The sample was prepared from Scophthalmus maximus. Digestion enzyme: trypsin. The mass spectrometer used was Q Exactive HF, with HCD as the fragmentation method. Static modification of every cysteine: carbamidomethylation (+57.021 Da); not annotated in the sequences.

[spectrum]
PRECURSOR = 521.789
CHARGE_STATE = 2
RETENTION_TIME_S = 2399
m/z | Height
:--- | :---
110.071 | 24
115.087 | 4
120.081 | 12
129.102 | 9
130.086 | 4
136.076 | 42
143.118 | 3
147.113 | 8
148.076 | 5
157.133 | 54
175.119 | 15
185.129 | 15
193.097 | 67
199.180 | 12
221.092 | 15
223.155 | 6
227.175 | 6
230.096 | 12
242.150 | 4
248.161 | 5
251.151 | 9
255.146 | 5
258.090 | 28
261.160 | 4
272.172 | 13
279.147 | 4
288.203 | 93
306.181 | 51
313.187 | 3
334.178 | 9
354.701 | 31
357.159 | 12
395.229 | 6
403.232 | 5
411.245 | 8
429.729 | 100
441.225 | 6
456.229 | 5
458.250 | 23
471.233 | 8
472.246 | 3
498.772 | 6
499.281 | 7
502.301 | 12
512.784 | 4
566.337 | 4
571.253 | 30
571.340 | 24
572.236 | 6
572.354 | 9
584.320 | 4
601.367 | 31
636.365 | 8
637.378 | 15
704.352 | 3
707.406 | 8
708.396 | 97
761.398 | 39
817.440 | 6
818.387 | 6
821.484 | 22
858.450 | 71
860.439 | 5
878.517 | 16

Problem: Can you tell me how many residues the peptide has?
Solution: Peptide length = 9 residues.

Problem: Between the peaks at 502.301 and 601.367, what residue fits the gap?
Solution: The step is 99.066; valine (V) has residue mass 99.068 and matches it.

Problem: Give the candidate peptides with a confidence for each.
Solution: ALPCVVDIR (confidence 0.99)

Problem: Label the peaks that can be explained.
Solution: 157.133 [a2], 175.119 [y1], 185.129 [b2], 288.203 [y2], 357.159 [internal PCV], 403.232 [y3], 429.729 [y7++], 456.229 [internal PCVV], 502.301 [y4], 512.784 [prec-H2O++], 571.253 [internal PCVVD], 601.367 [y5], 761.398 [y6], 858.450 [y7]